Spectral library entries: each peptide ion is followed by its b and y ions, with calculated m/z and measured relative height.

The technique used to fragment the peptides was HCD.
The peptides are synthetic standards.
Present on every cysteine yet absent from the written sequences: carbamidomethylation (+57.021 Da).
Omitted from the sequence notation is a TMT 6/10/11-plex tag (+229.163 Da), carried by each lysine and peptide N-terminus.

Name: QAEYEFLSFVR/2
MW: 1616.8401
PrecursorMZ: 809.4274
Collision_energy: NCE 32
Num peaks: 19
175.12 91 y1
274.19 7 y2
358.23 100 b1
421.26 9 y3
429.27 41 b2
508.29 17 y4
558.31 64 b3
721.37 24 b4
768.44 55 y6
850.41 90 b5
897.48 16 y7
997.48 60 b6
1060.55 52 y8
1110.57 38 b7
1189.59 30 y9
1197.60 29 b8
1260.63 82 y10
1344.67 10 b9
1443.74 23 b10

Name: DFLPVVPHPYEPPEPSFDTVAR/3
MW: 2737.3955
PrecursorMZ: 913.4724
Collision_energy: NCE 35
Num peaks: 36
175.12 8 y1
246.16 1 y2
345.20 11 b1
446.27 31 y4
446.73 6 y8(2+)
492.27 23 b2
559.78 4 y10(2+)
561.30 3 y5
567.83 18 b8(2+)
605.35 85 b3
608.30 61 y11(2+)
616.36 4 b9(2+)
697.89 8 b10(2+)
702.40 13 b4
708.37 2 y6
762.41 22 b11(2+)
795.40 2 y7
801.47 79 b5
802.88 3 y14(2+)
810.93 2 b12(2+)
892.45 42 y8
900.54 100 b6
919.94 3 y16(2+)
923.98 2 b14(2+)
1021.49 4 y9
1067.53 2 y19(2+)
1118.55 19 y10
1134.65 11 b8
1197.60 5 b19(2+)
1215.60 78 y11
1344.64 7 y12
1507.71 5 y13
1523.81 1 b11
1604.76 22 y14
1741.82 2 y15
1838.87 2 y16

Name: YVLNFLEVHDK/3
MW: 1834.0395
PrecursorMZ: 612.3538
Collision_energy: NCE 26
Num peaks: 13
314.68 100 y3(2+)
364.22 50 y4(2+)
376.28 33 y1
491.30 83 y2
492.30 17 b2
628.36 100 y3
672.88 17 b9(2+)
719.43 33 b4
727.43 17 y4
856.47 17 y5
866.50 50 b5
1108.62 33 b7
1207.69 17 b8

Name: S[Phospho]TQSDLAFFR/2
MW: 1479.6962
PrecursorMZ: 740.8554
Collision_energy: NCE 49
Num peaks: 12
175.12 100 y1
322.19 18 y2
397.17 6 b1
469.26 11 y3
498.22 4 b2
540.29 10 y4
626.27 2 b3
653.38 52 y5
768.40 5 y6
828.33 8 b5
855.44 5 y7
983.49 2 y8

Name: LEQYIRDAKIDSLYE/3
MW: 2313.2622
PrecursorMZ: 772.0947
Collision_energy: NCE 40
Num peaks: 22
148.06 34 y1
311.12 83 y2
343.25 79 b1
472.30 76 b2
516.81 17 b6(2+)
574.32 55 b7(2+)
600.36 100 b3
609.84 7 b8(2+)
763.42 65 b4
776.43 3 y11(2+)
788.47 14 b9(2+)
845.01 10 b10(2+)
857.96 7 y12(2+)
876.50 21 b5
902.52 34 b11(2+)
921.99 10 y13(2+)
946.04 14 b12(2+)
986.51 7 y14(2+)
1002.58 3 b13(2+)
1147.63 7 b7
1167.65 7 y8
1218.67 7 b8